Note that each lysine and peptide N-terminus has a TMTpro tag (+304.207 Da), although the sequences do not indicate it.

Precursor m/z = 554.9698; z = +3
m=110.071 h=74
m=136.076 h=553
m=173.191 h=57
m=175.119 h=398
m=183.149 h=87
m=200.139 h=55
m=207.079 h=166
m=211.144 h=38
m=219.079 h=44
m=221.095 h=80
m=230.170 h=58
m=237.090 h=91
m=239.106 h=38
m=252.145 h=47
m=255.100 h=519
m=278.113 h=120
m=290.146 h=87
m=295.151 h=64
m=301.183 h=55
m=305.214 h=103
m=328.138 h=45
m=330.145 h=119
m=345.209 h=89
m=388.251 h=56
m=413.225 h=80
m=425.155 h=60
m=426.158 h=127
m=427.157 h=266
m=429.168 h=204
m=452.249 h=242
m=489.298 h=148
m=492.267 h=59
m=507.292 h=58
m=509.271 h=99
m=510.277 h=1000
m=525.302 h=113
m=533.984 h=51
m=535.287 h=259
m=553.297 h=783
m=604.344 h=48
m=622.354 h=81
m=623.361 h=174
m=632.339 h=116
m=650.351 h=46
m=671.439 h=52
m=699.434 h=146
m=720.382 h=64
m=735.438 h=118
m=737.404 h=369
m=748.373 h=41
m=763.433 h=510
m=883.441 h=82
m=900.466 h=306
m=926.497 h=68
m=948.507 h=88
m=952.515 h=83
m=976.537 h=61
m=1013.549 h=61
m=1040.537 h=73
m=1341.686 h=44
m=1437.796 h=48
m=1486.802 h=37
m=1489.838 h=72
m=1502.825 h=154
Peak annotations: {"imm. H": 110.071, "imm. Y": 136.076, "y1": 175.119, "int PL-CO": 183.149, "int PL": 211.144, "int YN": 278.113, "y2-NH3": 295.151, "intact tag": 305.214, "y3": 413.225, "b1": 452.249, "b2-CH4SO": 489.298, "y4-H2O": 492.267, "y4": 510.277, "a2": 525.302, "b2-H2O": 535.287, "b2": 553.297, "a3": 622.354, "y5": 623.361, "b3-H2O": 632.339, "b3": 650.351, "b4-CH4SO": 699.434, "y6-NH3": 720.382, "a4": 735.438, "y6": 737.404, "b4": 763.433, "y7-NH3": 883.441, "y7": 900.466, "b5": 926.497, "b6-CH4SO": 976.537, "y8": 1013.549, "b6": 1040.537}
Likeliest peptide: M[Oxidation]TPLYNLPTHR (0.99)
Molecular formula: C68[13C]7H120N18[15N]2O20S
Calculated monoisotopic mass: 1661.8884 Da
Bond coverage: 9 of 10
Precursor neutral mass: 1661.888 Da
Residues whose order the peaks leave open: T9-H10

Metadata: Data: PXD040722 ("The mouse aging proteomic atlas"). Species sampled: Mus musculus. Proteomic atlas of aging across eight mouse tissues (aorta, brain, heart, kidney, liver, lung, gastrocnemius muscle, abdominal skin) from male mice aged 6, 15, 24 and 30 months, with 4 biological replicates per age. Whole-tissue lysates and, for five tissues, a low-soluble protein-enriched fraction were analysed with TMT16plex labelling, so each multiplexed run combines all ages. Experimental condition: strain: C57BL/6J; genotype: wild type; mixed in run: ages 6, 15, 24 and 30 months. The digestion used trypsin. Note that the instrument was Orbitrap Fusion Lumos.